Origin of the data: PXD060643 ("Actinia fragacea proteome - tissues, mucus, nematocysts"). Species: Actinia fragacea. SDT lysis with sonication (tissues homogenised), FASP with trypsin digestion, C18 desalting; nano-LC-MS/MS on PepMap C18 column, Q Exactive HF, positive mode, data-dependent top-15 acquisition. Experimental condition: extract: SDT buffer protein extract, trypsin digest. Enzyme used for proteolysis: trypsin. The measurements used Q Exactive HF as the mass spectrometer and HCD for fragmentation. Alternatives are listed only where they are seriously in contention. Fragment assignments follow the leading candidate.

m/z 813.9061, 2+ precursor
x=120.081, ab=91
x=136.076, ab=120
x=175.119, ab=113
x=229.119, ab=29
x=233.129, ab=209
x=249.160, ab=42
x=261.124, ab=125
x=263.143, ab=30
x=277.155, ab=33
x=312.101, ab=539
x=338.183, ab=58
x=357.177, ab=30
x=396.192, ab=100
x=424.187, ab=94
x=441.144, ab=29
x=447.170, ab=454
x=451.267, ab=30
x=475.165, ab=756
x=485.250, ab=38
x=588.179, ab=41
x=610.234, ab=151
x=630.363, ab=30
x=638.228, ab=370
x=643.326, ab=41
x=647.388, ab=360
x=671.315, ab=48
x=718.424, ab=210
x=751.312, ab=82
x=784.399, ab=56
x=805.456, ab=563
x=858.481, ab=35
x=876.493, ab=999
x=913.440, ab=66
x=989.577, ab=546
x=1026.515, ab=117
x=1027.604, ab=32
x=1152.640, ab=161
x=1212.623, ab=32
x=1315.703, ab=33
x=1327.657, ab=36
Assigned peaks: y1 = 175.12 | y2 = 338.18 | y3 = 451.27 | y5 = 647.39 | y6 = 718.42 | y7 = 805.46 | y8 = 876.49 | y9 = 989.58 | y10 = 1152.64 | y11 = 1315.70 | b3 = 312.10 | b4 = 475.17 | b5 = 638.23 | b6 = 751.31 | y5-NH3 = 630.36 | y8-H2O = 858.48 | a4 = 447.17 | a5 = 610.23 | int. PY-CO = 233.13 | int. YL-CO = 249.16 | int. PY = 261.12 | int. YL = 277.16 | int. PYY = 424.19 | immonium Y = 136.08
Best match: C(pyrocam)APYYLASAPVLYR, 70%
Precursor neutral mass: 1625.798 Da